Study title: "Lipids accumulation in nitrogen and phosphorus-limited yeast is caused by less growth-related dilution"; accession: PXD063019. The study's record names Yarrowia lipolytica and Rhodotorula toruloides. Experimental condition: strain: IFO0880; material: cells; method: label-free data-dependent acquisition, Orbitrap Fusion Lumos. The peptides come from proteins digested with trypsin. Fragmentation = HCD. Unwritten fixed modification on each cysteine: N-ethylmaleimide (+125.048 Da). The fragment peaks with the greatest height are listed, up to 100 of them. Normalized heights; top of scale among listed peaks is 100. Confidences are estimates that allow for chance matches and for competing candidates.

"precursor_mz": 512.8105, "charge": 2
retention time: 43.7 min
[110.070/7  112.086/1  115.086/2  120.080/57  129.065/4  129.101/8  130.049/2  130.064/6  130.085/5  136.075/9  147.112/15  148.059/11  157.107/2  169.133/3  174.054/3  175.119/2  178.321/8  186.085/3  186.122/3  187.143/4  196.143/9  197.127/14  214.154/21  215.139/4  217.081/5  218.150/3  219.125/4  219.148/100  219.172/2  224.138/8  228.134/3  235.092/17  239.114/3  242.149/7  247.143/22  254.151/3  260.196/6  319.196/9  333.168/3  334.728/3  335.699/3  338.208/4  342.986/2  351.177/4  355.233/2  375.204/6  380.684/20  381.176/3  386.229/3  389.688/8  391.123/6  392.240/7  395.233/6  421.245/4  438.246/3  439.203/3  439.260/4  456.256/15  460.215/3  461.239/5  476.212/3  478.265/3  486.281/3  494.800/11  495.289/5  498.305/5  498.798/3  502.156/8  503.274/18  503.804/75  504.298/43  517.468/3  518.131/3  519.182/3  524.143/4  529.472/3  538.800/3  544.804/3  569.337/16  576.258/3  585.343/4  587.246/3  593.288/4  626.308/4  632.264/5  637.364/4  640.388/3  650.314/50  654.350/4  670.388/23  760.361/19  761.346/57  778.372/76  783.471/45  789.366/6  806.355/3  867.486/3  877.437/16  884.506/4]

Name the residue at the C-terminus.
K, that is, lysine.

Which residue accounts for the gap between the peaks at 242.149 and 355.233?
For a gap of 113.084, the match is leucine or isoleucine (L/I), with residue mass 113.084.

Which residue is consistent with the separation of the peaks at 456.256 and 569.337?
Peak-to-peak difference 113.081; matches leucine or isoleucine (L/I), residue mass 113.084.

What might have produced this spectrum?
QILTIHTAK [99%]

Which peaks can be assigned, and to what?
* 110.07 = imm(H)
* 129.10 = y1-H2O
* 130.09 = y1-NH3
* 147.11 = y1
* 214.15 = a2
* 218.15 = y2
* 224.14 = b2-H2O
* 242.15 = b2
* 319.20 = y3
* 335.70 = y6++
* 338.21 = b3-NH3
* 355.23 = b3
* 392.24 = y7++
* 395.23 = b7-H2O++
* 438.25 = y4-H2O
* 439.26 = b4-NH3
* 456.26 = y4
* 503.80 = precursor-H2O++
* 504.30 = precursor-NH3++
* 569.34 = y5
* 670.39 = y6
* 783.47 = y7